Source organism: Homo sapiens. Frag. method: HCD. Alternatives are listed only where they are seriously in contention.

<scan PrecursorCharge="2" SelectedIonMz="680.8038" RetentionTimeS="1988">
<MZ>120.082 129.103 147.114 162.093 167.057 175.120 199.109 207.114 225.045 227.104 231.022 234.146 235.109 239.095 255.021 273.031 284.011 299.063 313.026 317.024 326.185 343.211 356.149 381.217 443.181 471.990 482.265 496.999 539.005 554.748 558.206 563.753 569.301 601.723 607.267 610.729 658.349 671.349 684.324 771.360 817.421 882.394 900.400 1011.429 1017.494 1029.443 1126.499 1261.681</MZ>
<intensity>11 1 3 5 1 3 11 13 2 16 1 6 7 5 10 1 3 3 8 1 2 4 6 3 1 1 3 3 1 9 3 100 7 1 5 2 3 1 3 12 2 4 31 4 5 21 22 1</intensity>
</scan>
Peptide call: FSPEESDSTFSK
Certainty: 99%
Molecular formula: C59H85N13O24
Mass error: +7.3 ppm
Protein match: G2 and S phase-expressed protein 1 (GTSE1, Q9NYZ3)
Taxon: Homo sapiens
Neutral mass: 1359.593 Da
Matched peaks:
- y10++, 563.753
- y8, 900.400
- y10, 1126.499
- y9, 1029.443
- internal PE, 227.104
- a2, 207.114
- y7, 771.360
- internal PE-CO, 199.109
- Imm-F, 120.082
- y10-H2O++, 554.748
- b2, 235.109
- y5, 569.301
- internal PEE, 356.149
- y2, 234.146
- y11++, 607.267
- y8-H2O, 882.394
- y9-H2O, 1011.429
- internal PEESD, 558.206
- y6, 684.324
- y3, 381.217
- y1, 147.114
- y4, 482.265
- internal SPEE, 443.181
- y1-H2O, 129.103